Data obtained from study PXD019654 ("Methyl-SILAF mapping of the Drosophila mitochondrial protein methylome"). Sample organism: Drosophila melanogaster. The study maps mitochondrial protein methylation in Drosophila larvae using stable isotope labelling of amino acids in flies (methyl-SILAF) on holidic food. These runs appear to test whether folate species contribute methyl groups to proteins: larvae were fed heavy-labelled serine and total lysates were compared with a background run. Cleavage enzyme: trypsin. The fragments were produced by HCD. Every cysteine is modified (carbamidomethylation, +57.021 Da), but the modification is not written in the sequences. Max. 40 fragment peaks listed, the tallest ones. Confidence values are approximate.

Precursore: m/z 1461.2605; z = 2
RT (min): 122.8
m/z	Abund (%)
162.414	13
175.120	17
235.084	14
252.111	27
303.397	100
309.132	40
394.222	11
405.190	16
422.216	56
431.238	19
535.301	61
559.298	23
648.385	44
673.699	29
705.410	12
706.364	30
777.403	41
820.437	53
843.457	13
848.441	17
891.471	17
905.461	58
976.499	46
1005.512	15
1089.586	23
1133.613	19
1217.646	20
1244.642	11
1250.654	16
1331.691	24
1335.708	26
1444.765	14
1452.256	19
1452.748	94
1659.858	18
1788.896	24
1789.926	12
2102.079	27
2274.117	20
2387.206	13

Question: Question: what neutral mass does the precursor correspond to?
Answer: Neutral mass = 2 × (m/z − 1.00728) = 2920.506 Da.

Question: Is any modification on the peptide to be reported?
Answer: No, none to report.

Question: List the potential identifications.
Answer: NHGIILGDANKENTLNQLAGAAFGAAGQR
Probability: 99%

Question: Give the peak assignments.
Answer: 175.120 is y1; 431.238 is y4; 559.298 is y6; 706.364 is y7; 777.403 is y8; 848.441 is y9; 905.461 is y10; 976.499 is y11; 1089.586 is y12; 1217.646 is y13; 1331.691 is y14; 1444.765 is y15; 1659.858 is y17; 1788.896 is y18; 2102.079 is y21; 2274.117 is y23; 2387.206 is y24; 1250.654 is y25++; 1335.708 is y27++; 252.111 is b2; 309.132 is b3; 422.216 is b4; 535.301 is b5; 648.385 is b6; 705.410 is b7; 820.437 is b8; 891.471 is b9; 1005.512 is b10; 1133.613 is b11; 235.084 is b2-NH3; 405.190 is b4-NH3; 1244.642 is b12-H2O; 394.222 is a4; 1452.256 is precursor-H2O++; 1452.748 is precursor-NH3++

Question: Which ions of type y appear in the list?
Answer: y1, y4, y6, y7, y8, y9, y10, y11, y12, y13, y14, y15, y17, y18, y21, y23, y24, y25 and y27.

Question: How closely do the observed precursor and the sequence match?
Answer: Taking 1461.2525 as the calculated m/z, the error equals +5.5 ppm.